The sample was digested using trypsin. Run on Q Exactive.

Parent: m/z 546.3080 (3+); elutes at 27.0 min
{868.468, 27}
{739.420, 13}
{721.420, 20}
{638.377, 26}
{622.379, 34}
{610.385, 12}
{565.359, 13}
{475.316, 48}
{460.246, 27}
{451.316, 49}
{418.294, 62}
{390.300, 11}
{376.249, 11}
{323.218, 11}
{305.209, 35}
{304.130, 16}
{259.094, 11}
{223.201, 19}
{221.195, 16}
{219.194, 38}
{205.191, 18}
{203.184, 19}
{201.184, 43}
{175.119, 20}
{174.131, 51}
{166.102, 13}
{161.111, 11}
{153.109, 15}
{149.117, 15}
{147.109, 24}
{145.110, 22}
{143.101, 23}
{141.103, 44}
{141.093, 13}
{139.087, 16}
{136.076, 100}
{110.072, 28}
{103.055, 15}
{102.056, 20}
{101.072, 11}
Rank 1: [iTRAQ8plex]-IGYTEFGNK[iTRAQ8plex]
Confidence: firm, 99%
Not ruled out: none close
Mods: an iTRAQ 8-plex tag on the N-terminus and an iTRAQ 8-plex tag on K9
Monoisotopic mass: 1635.9082 Da
Precursor mass error: -3.7 ppm
Intensity explained: 46%
Backbone bonds with an ion: 8 of 8
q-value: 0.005
Protein: Mucin2 (A0A5A4CYI5)
Position in protein: 118-126
Neutral mass: 1635.902 Da
Order not shown by the fragments: none
Labelled peaks: 451.316 (y1) | 565.359 (y2) | 622.379 (y3) | 418.294 (b1) | 475.316 (b2) | 638.377 (b3) | 739.420 (b4) | 868.468 (b5) | 721.420 (b4-H2O) | 390.300 (a1) | 610.385 (a3) | 102.056 (imm. E) | 136.076 (imm. Y) | 305.209 (tag ion)